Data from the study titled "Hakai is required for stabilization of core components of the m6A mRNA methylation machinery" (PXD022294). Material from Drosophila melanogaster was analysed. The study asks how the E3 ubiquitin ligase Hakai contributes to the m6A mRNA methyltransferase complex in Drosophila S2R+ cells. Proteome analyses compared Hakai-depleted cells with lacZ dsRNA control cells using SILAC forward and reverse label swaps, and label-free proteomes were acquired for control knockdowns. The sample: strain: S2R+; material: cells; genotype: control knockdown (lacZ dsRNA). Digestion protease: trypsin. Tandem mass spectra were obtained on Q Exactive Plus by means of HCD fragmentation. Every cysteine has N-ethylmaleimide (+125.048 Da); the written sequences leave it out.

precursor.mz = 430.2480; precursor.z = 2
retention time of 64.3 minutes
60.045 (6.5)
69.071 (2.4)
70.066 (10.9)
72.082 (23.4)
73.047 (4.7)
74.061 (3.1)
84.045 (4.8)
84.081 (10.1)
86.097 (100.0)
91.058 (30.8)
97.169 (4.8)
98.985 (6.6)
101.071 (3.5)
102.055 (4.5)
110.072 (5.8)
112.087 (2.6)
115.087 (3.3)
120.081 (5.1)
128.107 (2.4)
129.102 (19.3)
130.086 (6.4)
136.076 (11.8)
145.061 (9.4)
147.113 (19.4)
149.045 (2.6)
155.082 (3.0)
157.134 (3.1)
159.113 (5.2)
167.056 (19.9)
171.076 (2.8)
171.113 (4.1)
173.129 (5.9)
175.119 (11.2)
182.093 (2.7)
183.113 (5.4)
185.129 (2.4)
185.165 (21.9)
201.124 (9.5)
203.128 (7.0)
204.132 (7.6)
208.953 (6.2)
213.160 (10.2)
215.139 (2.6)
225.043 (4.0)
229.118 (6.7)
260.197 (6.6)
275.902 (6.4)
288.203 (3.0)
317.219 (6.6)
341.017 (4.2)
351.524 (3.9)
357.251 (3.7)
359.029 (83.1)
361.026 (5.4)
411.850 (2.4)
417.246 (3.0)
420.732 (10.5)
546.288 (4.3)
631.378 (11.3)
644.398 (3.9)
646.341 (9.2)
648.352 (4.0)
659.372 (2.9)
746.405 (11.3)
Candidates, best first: {"SGASSLPLK": 0.99}
Modifications: none | Monoisotopic mass: 858.4811 Da | Precursor mass error: +0.4 ppm | Backbone bonds with an ion: 5 of 8 | Neutral mass: 858.481 Da | Residues whose order the peaks leave open: S1-G2, S4-L6
Fragment matches:
| m/z | ion |
|---|---|
| 86.097 | Imm-L/I |
| 147.113 | y1 |
| 129.102 | y1-H2O |
| 70.066 | Imm-P |
| 84.081 | Imm-K-NH3 |
| 145.061 | b2 |
| 260.197 | y2 |
| 60.045 | a1 |
| 130.086 | y1-NH3 |
| 644.398 | y6 |
| 357.251 | y3 |